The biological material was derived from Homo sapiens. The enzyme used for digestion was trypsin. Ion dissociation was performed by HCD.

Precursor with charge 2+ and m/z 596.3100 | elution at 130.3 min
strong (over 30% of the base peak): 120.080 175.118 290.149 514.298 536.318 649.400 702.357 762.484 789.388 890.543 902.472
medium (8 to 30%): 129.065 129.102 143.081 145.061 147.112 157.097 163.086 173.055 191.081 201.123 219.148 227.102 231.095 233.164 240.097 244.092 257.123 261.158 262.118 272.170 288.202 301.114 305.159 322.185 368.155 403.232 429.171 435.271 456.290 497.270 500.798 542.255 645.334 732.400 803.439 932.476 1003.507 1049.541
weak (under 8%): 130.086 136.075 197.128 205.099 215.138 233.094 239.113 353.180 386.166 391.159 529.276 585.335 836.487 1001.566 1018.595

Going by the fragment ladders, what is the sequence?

For the precursor at m/z 596.3100 in charge state 2+, the neutral mass is 1190.605 Da.

y ladder, read from the C-terminal end, beginning with water plus a proton (19.018):
y1 175.118: +156.100 = R
y2 288.202: +113.084 = L/I
y4 514.298: +226.096 = possibly E + P
y5 645.334: +131.036 = M
y6 702.357: +57.023 = G
y7 789.388: +87.031 = S
y8 902.472: +113.084 = L/I
y9 1049.541: +147.069 = F
From the last y ion to the whole peptide (MH+): 142.07 = a mass that would fit A + A

The b series goes from the N-terminus, and its starting value is a proton (1.007):
b ion 143.081: +142.074 = a mass that would fit A + A
b ion 290.149: +147.068 = F
b ion 403.232: +113.083 = L/I

The steps fix [gap 142.074]FLSGM[gap 226.096]LR, where a mass stands for residues that they leave open. Leu and Ile weigh the same, so both are written L.

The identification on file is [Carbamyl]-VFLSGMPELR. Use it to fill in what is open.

[Carbamyl]-V accounts for the 142.074 gap (calc. 142.074).
PE accounts for the 226.096 gap (calc. 226.095).
Total: 1190.612 Da calculated, 1190.605 Da from the precursor.

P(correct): 99%
Fragment ions: y7 (789.39) | Imm-F (120.08) | b2 (290.15) | y6 (702.36) | y8 (902.47) | y4 (514.30) | y1 (175.12) | b1 (143.08) | y2 (288.20) | y9 (1049.54) | b3 (403.23) | internal FL-CO (233.16) | y4-NH3 (497.27) | internal LS (201.12) | internal PE (227.10) | y5 (645.33) | internal SG (145.06) | internal FL (261.16) | b5-H2O (529.28)